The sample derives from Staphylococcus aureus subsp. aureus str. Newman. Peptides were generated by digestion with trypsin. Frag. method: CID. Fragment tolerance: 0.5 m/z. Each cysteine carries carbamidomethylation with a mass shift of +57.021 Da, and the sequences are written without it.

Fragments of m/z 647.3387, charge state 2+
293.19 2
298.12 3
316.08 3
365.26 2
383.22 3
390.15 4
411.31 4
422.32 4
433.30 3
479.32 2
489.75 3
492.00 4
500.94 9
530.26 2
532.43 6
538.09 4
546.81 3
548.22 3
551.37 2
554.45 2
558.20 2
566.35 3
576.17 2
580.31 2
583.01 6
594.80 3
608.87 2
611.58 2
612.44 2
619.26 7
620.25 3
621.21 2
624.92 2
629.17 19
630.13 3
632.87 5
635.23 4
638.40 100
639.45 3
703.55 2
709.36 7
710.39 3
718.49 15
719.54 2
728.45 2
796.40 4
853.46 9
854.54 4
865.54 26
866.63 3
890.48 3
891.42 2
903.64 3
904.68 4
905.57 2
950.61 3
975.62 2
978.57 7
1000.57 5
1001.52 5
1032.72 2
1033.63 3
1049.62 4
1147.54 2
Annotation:
mz,ion
433.30,y4
532.43,y5
718.49,y7
865.54,y8
978.57,y9
316.08,b3
298.12,b3-H2O
411.31,b4-H2O
558.20,b5-H2O
1001.52,b10-H2O
629.17,b6-H2O or y6-H2O
638.40,parent-H2O++
719.54,y7 iso1
866.63,y8 iso1
Leading candidate: EGEIFADVTGKK - 99%
Monoisotopic mass: 1292.6612 Da
Error: +1.2 ppm
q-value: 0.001
Precursor neutral mass: 1292.663 Da